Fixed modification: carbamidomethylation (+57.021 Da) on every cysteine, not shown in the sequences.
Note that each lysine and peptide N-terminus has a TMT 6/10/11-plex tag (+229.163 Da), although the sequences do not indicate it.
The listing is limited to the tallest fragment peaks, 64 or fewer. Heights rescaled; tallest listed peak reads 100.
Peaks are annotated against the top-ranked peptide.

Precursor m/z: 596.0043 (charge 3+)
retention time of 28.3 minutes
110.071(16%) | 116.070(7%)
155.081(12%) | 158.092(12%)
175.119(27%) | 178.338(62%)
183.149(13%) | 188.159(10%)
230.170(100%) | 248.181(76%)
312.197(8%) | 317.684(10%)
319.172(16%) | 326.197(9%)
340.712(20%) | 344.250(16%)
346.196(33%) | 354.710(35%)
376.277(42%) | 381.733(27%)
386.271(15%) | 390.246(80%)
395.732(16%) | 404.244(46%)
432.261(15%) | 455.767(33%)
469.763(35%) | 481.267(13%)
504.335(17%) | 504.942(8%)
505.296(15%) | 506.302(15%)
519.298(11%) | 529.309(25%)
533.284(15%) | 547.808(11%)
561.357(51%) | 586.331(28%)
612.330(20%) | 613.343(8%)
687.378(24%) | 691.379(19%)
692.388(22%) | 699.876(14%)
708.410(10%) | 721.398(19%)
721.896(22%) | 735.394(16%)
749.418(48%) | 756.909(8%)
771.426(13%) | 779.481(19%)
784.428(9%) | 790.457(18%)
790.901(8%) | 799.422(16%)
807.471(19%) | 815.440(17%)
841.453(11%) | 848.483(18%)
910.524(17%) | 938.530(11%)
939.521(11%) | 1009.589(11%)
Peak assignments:
230.17	intact tag
561.36	y3
749.42	y5
404.24	b5++
376.28	y1
469.76	b6++
354.71	b4++
346.20	b4-NH3++
692.39	y4
691.38	b4-NH3
779.48	a5
807.47	b5
790.46	b5-NH3
848.48	y6
504.34	y2
910.52	a6
110.07	immonium H
395.73	b5-NH3++
386.27	b1
506.30	b2-NH3
938.53	b6
519.30	b7++
547.81	b8++
708.41	b4
317.68	b3-NH3++
326.20	b3++
Proposed sequence: RHQGVMVGMGQK
Probability: 0.99
Other possibilities: none found
Mods: only the fixed ones; Chemical formula: C70[13C]8H134N22[15N]2O19S2; Calculated monoisotopic mass: 1784.9908 Da; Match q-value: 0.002; Measured neutral mass: 1784.991 Da; Cleavage: one end was not made by the enzyme

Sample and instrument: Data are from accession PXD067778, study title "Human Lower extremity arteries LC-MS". The biological source of the sample is Homo sapiens. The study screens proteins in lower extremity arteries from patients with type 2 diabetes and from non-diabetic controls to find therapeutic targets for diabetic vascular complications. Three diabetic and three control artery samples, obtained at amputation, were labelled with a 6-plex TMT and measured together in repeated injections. Sample details: material: lower extremity artery. Proteins were cut into peptides with trypsin. Measured on TripleTOF 5600 (HCD).